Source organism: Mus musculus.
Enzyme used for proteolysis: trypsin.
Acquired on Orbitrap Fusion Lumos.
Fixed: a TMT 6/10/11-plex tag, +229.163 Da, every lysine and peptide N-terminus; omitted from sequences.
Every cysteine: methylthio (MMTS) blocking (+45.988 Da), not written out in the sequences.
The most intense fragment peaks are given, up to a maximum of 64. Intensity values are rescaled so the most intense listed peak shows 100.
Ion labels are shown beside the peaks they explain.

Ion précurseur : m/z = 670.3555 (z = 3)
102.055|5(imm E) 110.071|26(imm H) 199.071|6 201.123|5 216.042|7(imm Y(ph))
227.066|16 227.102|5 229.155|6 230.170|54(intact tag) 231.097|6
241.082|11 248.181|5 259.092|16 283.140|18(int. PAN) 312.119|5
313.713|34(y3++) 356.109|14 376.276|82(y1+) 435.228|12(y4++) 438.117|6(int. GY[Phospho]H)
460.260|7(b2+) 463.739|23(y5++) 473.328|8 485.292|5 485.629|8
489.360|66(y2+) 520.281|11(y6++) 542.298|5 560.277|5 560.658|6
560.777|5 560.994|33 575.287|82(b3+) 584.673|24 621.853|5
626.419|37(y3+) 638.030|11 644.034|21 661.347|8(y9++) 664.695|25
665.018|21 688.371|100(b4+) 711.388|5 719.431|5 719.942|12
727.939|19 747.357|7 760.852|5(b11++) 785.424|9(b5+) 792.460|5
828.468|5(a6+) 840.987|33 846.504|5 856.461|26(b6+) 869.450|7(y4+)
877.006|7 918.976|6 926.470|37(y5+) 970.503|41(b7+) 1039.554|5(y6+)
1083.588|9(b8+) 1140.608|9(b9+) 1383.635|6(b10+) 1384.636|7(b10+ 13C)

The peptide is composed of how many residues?
13 residues in total.

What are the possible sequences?
TEDLPANLGY[Phospho]HLK [99%]

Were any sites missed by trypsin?
None.